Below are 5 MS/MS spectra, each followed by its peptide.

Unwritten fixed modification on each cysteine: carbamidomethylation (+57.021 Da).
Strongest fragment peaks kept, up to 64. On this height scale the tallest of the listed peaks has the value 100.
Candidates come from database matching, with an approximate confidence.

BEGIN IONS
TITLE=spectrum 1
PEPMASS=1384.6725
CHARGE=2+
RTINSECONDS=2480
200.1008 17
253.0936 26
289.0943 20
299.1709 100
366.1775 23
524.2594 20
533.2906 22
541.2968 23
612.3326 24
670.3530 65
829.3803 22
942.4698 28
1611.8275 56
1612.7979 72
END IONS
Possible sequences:
  VAQLEAQCQEPCKDTVQIHDITGK	90%
Identified fragments: b3 299.1709; y6 670.3530; y14 1611.8275; HD internal 253.0936; b6 612.3326; IHD internal 366.1775; b5 541.2968; b14^2 829.3803; y5 533.2906; QC internal 289.0943; AQ internal 200.1008

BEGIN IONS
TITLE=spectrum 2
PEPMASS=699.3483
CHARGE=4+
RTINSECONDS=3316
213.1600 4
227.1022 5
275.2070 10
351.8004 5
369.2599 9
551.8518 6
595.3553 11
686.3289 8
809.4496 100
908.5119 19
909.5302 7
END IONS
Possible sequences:
  LVRPEVDVM(ox)CTAFHDNEETFLKK	90%
Identified fragments: b7 809.4496; b8 908.5119; b5 595.3553; y2 275.2070; b3 369.2599; PE internal 227.1022; b2 213.1600

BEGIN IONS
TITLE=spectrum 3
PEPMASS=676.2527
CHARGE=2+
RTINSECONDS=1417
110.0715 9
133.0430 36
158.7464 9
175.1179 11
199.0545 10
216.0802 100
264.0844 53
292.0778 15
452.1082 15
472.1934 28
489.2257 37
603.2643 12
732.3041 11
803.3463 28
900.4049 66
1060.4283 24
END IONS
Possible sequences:
  CMCPAENPGCR	99%
Identified fragments: y8 900.4049; a2 264.0844; y4 489.2257; a1 133.0430; y7 803.3463; y4-NH3 472.1934; y9 1060.4283; b2 292.0778; b3 452.1082; y5 603.2643; y1 175.1179; y6 732.3041

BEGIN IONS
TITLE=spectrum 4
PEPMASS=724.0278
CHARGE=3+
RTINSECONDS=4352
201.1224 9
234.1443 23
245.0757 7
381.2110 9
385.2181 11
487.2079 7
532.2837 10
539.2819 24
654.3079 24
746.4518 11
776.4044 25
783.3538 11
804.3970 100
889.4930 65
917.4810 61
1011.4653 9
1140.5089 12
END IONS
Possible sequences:
  RLDFTGNLIEDIEDGTFSK	99%
Identified fragments: b7 804.3970; a8 889.4930; b8 917.4810; a7 776.4044; y5 539.2819; y6 654.3079; y2 234.1443; y10 1140.5089; b3 385.2181; y7 783.3538; b4 532.2837; y9 1011.4653; y3 381.2110; ED internal 245.0757

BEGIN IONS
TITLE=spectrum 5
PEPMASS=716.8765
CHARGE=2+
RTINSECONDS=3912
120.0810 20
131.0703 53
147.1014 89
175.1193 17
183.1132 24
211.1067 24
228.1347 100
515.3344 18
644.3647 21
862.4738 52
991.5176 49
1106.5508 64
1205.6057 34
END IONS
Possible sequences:
  LNVDEAFEQLVR	99%
Identified fragments: b2 228.1347; y9 1106.5508; y7 862.4738; y8 991.5176; y10 1205.6057; b2-NH3 211.1067; y5 644.3647; imm F 120.0810; y4 515.3344; y1 175.1193

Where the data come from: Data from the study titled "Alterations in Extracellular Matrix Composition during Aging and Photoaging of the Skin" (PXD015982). The sample comes from Homo sapiens. Enzyme: trypsin. Instrument: LTQ Orbitrap Velos.